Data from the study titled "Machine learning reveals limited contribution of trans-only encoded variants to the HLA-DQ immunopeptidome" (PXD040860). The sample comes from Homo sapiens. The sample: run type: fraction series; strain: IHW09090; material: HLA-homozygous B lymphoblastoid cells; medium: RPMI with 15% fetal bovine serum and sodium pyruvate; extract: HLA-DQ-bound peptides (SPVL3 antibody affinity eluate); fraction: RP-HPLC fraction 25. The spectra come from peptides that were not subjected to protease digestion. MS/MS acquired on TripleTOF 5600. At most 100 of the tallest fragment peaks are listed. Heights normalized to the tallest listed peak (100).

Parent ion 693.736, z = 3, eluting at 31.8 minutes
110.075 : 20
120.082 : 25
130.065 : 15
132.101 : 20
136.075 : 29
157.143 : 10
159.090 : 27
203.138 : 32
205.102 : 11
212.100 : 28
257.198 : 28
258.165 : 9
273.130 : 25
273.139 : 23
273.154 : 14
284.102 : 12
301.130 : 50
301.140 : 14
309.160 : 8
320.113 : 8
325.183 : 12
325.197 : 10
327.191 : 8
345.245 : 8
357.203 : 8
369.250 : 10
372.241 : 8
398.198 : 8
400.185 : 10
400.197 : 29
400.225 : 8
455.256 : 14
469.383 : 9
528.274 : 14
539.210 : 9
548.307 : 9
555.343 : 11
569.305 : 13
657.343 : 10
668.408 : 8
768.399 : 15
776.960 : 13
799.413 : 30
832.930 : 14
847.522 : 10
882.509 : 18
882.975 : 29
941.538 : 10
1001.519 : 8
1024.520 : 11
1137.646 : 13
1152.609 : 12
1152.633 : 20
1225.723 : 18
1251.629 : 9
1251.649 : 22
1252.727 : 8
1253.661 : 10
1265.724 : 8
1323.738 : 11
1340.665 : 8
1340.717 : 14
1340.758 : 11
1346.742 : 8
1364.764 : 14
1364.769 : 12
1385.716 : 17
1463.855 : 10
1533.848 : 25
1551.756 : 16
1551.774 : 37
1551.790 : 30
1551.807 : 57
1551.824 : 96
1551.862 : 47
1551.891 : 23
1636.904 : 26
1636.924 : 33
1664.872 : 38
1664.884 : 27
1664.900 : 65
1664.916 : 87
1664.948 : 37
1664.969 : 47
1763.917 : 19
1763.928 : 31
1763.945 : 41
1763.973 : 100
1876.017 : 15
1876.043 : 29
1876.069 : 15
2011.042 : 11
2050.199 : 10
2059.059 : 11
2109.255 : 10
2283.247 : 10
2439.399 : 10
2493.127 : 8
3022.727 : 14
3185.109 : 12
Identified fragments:
m/z 1551.807: b13
m/z 301.130: b2
m/z 1763.945: b15
m/z 203.138: y2
m/z 400.197: b3
m/z 1664.884: b14
m/z 159.090: immonium W
m/z 1636.904: a14
m/z 273.139: a2
m/z 1551.891: y14
m/z 132.101: y1
m/z 882.509: b15^2+
m/z 528.274: b4
m/z 832.930: b14^2+
m/z 1340.717: b11
m/z 325.183: internal PNI
m/z 284.102: b2-17
m/z 1253.661: b10
m/z 657.343: b5
Best match: NWVKELQRQASPNIVIAL
How sure: confident, 99%
Alternatives: n/a
PTMs: none
Share of listed intensity explained: 22%
Bond coverage: 11 of 17
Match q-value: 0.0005
Measured neutral mass: 2078.186 Da
Stretches of unproven order: N1-W2, L6-A10, P12-N13